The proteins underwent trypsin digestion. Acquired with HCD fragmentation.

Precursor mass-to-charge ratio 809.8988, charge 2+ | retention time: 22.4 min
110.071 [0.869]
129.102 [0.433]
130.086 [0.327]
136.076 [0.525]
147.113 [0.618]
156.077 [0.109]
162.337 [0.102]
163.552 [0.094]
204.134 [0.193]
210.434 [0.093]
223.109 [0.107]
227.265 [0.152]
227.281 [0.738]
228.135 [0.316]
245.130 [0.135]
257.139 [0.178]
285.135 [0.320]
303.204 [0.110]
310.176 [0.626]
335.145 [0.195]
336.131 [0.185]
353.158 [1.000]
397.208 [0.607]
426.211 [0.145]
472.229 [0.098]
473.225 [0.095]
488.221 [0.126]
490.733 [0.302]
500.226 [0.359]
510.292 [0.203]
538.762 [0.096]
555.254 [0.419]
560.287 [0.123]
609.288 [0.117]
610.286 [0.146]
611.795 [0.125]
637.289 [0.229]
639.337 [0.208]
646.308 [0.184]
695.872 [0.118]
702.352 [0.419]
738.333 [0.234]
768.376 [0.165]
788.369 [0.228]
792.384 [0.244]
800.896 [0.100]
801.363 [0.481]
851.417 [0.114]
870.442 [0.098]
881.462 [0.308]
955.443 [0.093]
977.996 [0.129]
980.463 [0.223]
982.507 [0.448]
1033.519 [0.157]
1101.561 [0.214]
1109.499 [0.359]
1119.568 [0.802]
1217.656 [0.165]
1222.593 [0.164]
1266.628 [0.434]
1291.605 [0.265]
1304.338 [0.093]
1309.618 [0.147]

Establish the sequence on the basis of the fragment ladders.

At charge 2+, a precursor m/z of 809.8988 gives a neutral mass of 1617.783 Da.

With water plus a proton (19.018) as the starting point, the y ladder from the C-terminus reads:
y1 147.113: +128.095 = K
y2 310.176: +163.063 = Y
y3 397.208: +87.032 = S
y4 510.292: +113.084 = L/I
y5 639.337: +129.045 = E
y6 768.376: +129.039 = E
y7 881.462: +113.086 = L/I
y8 982.507: +101.045 = T
y9 1119.568: +137.061 = H
y10 1266.628: +147.060 = F
Beyond the last y ion, up to the whole peptide (MH+): 352.16 = a gap, left open

The b ladder begins at 1.007 (a proton) and is read from the N-terminus:
b 353.158: +352.151 = a gap, left open
b 500.226: +147.068 = F
b 637.289: +137.063 = H
b 738.333: +101.044 = T
b 851.417: +113.084 = L/I
b 980.463: +129.046 = E
b 1109.499: +129.036 = E
b 1222.593: +113.094 = L/I
b 1309.618: +87.025 = S
Between the last b ion and the whole peptide (MH+ - H2O): 291.16 = maybe K + Y; order not shown

So far the sequence reads (352.151 Da)FHTLEELSYK, with masses in place of the unread parts. Each L may be isoleucine.

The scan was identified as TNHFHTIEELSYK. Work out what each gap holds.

352.151 = TNH (calculated 352.150)
The whole peptide comes to 1617.779 Da, against 1617.783 measured.

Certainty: secure
Fragment annotation: b3 = 353.16 | imm. H = 110.07 | y9 = 1119.57 | y2 = 310.18 | y1 = 147.11 | y3 = 397.21 | imm. Y = 136.08 | y8 = 982.51 | y10 = 1266.63 | y1-H2O = 129.10 | b9^2 = 555.25 | y11^2 = 702.35 | b4 = 500.23 | b9 = 1109.50 | y1-NH3 = 130.09 | int(HF) = 285.14 | y7 = 881.46 | b8^2 = 490.73 | b11-H2O = 1291.61 | b6 = 738.33 | b5 = 637.29 | b8 = 980.46 | y9-H2O = 1101.56 | y5 = 639.34 | y4 = 510.29 | b3-H2O = 335.15 | b3-NH3 = 336.13 | b11-H2O^2 = 646.31 | int(HF-CO) = 257.14 | y6 = 768.38 | b10 = 1222.59 | b11 = 1309.62 | b7^2 = 426.21 | b10^2 = 611.80 | y9^2 = 560.29 | a5 = 609.29 | b7 = 851.42 | precursor-H2O^2 = 800.90 | a4 = 472.23 | int(TIEE) = 473.23